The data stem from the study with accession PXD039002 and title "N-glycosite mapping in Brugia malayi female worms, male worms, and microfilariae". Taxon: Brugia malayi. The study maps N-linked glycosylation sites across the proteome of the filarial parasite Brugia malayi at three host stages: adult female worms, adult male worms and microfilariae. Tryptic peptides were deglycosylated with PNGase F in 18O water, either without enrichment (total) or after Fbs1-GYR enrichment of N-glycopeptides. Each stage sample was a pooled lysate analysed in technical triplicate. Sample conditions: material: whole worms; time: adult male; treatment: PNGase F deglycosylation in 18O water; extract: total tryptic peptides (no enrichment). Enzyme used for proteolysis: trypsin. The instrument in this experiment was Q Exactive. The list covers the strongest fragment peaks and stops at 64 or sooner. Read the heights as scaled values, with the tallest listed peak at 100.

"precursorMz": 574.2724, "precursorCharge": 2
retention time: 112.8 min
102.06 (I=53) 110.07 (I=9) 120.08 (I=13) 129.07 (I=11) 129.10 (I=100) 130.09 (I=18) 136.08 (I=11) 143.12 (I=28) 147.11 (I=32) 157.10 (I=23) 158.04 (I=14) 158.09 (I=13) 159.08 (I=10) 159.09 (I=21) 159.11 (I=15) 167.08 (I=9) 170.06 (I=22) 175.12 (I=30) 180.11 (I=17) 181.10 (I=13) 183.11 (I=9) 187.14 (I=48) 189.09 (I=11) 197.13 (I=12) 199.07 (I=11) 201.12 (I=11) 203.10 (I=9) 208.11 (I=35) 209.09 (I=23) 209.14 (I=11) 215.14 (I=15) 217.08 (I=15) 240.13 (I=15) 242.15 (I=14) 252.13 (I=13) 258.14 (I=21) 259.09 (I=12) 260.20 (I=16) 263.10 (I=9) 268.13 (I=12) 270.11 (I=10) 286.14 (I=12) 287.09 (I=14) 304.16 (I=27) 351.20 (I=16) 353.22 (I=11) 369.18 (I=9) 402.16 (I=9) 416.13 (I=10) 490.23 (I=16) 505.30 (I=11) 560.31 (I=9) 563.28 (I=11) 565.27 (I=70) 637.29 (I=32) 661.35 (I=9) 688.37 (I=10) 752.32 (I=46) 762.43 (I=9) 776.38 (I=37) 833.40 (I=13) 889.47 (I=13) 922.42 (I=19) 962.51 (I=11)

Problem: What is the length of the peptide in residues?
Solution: Length: 10 residues.

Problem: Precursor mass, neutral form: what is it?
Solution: Result 1146.530 Da; calc: (m/z − 1.00728) × 2.

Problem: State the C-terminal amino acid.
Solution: Residue: arginine (R).

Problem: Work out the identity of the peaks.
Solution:
m/z 175.12: y1 +R
m/z 304.16: y2 +E
m/z 490.23: y4 +GE
m/z 637.29: y5 +F
m/z 752.32: y6 +D
m/z 922.42: y8 +AV
m/z 158.09: y1-17
m/z 208.11: b2-18
m/z 209.09: b2-17
m/z 565.27: p-18^2
m/z 286.14: internal-AVD
m/z 102.06: E immonium
m/z 120.08: F immonium

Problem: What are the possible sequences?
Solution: QPAVDFGEER
ID confidence: almost certain

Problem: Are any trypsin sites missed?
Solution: None were missed.

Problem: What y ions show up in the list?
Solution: y1, y2, y4, y5, y6 and y8.

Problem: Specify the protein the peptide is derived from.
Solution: arginine kinase (Bm4803, A0A0H5S1A6), residues 136 to 145.